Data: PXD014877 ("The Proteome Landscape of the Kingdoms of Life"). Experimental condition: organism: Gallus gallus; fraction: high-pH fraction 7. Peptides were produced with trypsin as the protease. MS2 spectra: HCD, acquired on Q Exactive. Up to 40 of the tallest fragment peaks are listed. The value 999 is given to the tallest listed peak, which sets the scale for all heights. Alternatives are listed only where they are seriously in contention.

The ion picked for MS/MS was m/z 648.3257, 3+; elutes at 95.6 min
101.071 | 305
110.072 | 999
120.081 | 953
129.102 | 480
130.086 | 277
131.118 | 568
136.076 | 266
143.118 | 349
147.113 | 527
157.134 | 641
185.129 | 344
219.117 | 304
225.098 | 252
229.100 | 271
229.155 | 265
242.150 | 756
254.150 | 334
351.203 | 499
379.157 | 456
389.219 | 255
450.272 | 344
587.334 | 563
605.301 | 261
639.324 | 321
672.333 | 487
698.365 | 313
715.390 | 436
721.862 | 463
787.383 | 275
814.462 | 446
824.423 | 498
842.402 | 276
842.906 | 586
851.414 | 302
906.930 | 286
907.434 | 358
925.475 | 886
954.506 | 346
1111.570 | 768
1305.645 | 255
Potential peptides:
- LQQMHAESGFVQHVGFK (confident, 99%)
Formula: C87H131N25O24S | Share of listed intensity explained: 54% | Bond coverage: 9 of 16 | From protein: ZZ-type zinc finger-containing protein 3 (ZZZ3, F1NID3) | Residues: 808-824 | Residues the ladder does not order: L1-Q2, H5-F10, G15-F16
Peak assignments:
- 110.07: imm(H)
- 120.08: imm(F)
- 242.15: b(2)
- 842.91: y(15)-17^2
- 587.33: y(5)
- 147.11: y(1)
- 351.20: y(3)
- 129.10: y(1)-18
- 721.86: y(13)^2
- 814.46: y(7)
- 715.39: y(6)
- 907.43: y(16)-17^2 iso1
- 450.27: y(4)
- 698.37: y(6)-17
- 101.07: imm(Q)
- 851.41: y(15)^2
- 906.93: y(16)-17^2
- 130.09: y(1)-17
- 842.40: y(15)-18^2
- 787.38: y(14)^2